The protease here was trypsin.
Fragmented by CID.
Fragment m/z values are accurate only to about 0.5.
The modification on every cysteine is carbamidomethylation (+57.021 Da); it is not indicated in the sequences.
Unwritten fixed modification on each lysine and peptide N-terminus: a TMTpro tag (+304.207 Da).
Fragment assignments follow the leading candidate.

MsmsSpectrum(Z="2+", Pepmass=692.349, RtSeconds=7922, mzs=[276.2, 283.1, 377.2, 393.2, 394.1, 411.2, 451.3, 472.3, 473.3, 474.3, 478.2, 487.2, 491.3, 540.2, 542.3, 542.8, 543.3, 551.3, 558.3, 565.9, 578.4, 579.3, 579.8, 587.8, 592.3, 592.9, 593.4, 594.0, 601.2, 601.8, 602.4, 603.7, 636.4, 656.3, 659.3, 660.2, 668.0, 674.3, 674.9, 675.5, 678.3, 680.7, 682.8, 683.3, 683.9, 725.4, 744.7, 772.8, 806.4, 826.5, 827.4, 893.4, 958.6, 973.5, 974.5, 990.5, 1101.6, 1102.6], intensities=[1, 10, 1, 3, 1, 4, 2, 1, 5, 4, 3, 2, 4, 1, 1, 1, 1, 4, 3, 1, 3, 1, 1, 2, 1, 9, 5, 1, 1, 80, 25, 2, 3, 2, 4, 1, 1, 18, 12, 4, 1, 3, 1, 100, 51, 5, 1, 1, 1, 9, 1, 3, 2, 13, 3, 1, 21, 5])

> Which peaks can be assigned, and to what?
y2 +TY at 283.1, y3 +Q at 411.2, y4 +F at 558.3, y5 +T at 659.3, y7 +SF at 893.4, b1 +W at 491.3, b2 +S at 578.4, b3 +F at 725.4, b4 +T at 826.5, b5 +F at 973.5, b6 +Q at 1101.6, y3-H2O at 393.2, parent-H2O^2+ at 683.3, b2 13C at 579.3, y5 13C at 660.2, b4 13C at 827.4, b5 13C at 974.5, b6 13C at 1102.6

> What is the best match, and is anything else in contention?
WSFTFQTY, 99%

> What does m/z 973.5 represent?
It is b5 at m/z 973.5: the first 5 residues (WSFTF), charge 1+.

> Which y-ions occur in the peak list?
y2, y3, y4, y5 and y7.